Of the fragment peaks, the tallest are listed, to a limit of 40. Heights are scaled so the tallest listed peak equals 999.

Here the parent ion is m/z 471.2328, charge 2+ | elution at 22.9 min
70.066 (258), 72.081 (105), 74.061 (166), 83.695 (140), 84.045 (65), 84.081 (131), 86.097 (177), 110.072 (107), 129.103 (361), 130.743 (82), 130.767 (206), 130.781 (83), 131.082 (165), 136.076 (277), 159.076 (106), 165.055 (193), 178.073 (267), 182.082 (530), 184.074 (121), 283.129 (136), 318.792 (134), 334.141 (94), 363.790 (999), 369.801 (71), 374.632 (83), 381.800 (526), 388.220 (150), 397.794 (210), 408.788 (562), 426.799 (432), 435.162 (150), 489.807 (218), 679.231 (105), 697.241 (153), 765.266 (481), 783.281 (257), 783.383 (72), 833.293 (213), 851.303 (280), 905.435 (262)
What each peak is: y1 (182.082), y2 (283.129), y7 (783.383), b2 (159.076), b4 (388.220), a2 (131.082), imm. P (70.066), imm. T (74.061), imm. K-NH3 (84.081), imm. Y (136.076)
Top hit: SAKTPSSTY
ID confidence: 0.99
Modified residues: none | Elemental formula: C40H64N10O16 | Calculated monoisotopic mass: 940.4502 Da | Explained intensity: 22% | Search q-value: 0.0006 | Source protein: Transcription factor E2-alpha (TCF3, P15923) | Measured neutral mass: 940.451 Da

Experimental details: Taxonomy: Homo sapiens. Conditions of this sample: strain: Fibro-iPSC; material: cells; treatment: interferon gamma; dose: 40 ng/mL; time: 72 hours; extract: MHC class I immunoprecipitation (W6/32). No protease was used to prepare these peptides. Data were collected on Q Exactive HF.